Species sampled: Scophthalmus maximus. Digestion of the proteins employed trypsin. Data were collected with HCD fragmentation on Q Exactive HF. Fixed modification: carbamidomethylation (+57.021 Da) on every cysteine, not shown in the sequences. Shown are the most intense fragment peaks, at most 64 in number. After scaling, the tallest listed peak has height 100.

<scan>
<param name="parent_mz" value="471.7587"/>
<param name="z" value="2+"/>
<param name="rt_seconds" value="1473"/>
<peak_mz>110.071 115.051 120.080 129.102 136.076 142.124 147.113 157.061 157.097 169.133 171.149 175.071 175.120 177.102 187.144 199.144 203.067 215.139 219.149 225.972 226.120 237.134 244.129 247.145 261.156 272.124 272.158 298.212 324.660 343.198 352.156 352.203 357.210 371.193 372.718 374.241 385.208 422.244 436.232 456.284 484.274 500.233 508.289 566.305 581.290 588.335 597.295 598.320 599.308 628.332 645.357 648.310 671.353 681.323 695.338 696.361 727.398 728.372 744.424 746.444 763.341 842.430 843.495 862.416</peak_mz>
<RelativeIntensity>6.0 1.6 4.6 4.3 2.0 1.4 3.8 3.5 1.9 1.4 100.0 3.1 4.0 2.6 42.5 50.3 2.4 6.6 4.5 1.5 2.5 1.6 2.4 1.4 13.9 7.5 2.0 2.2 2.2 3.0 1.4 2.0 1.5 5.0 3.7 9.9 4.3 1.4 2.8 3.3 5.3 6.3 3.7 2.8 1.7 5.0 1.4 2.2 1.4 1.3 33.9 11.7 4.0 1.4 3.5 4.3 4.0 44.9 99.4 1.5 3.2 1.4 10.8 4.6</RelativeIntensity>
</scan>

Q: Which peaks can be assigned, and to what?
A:
175.120	y1
508.289	y4
671.353	y5
728.372	y6
215.139	b2
272.158	b3
187.144	a2
136.076	Y immonium

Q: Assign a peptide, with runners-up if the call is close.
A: TIGYGYIR
P(correct): 90%
Likely co-fragmented peptide: VVVGDVLNK (2+), giving y1 147.113, b2 199.144, y2 261.156, b3 298.212, y3 374.241, y5 588.335, y6 645.357, y7 744.424, y8 843.495